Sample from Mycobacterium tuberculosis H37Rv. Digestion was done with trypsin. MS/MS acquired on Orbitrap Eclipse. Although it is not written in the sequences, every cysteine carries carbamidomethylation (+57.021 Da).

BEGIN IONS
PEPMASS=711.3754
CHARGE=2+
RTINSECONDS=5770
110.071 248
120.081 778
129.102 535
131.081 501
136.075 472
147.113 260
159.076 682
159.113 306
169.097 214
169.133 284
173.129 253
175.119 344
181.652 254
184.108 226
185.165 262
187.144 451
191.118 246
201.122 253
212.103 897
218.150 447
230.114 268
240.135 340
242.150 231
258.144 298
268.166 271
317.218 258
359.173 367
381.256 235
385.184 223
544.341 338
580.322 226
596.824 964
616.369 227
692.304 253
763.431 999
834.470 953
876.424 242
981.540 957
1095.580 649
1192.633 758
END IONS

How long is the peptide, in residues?
A total of 14 residues.

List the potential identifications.
SAAPNFAFDLAVAK 0.99

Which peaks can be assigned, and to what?
imm. F (120.081), y_1-H2O (129.102), a_2 (131.081), y_1 (147.113), b_2 (159.076), int(AP) (169.097), y_2-NH3 (201.122), b_3-H2O (212.103), y_2 (218.150), b_3 (230.114), int(AAP) (240.135), int(AVA) (242.150), y_3 (317.218), int(PNF) (359.173), y_11++ (596.824), y_6 (616.369), int(PNFAFD) (692.304), y_7 (763.431), y_8 (834.470), y_9 (981.540), y_10 (1095.580), y_11 (1192.633)

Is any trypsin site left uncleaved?
None were missed.